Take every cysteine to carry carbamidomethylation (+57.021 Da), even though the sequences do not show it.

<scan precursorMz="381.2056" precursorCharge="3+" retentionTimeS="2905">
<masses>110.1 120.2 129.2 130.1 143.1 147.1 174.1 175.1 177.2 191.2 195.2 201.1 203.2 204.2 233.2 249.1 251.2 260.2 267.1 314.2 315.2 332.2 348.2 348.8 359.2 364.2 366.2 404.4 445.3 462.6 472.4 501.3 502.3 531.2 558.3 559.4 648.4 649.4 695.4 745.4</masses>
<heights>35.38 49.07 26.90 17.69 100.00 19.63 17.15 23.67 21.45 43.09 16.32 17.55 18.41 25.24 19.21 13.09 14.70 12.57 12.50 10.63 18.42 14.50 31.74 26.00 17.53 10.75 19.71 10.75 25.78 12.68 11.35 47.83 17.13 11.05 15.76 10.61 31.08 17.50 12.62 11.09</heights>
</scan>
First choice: SMVEHLIQGK
Est. probability: 99%
Alternative assignments: none
Modifications: none
Molecular formula: C49H84N14O15S
Calculated monoisotopic mass: 1140.5961 Da
Error: -1.0 ppm
Intensity explained: 35%
Bonds covered: 7 of 9
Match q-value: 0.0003
Order taken from the database: S1-M2, V3-E4
Assigned peaks:
* 110.1 = immonium H
* 129.2 = y1-H2O+
* 147.1 = y1+
* 191.2 = a2+
* 201.1 = b2-H2O+
* 204.2 = y2+
* 314.2 = y3-H2O+
* 315.2 = y3-NH3+
* 332.2 = y3+
* 348.2 = y6++
* 445.3 = y4+
* 462.6 = y8++
* 558.3 = y5+
* 695.4 = y6+

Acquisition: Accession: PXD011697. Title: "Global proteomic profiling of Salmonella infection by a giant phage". The study asks whether mass spectrometry can characterise the proteome of the giant Salmonella phage SPN3US during liquid infection of Salmonella Typhimurium. Cultures were infected with phage or mock-infected with buffer and sampled at several time points after infection. Whole-cell proteins were separated by SDS-PAGE and each lane was cut into slices for LC-MS/MS. Proteolysis was carried out with trypsin. The mass spectrometer was Orbitrap Fusion Lumos. Low-resolution MS/MS; allow 0.5 m/z on fragment masses.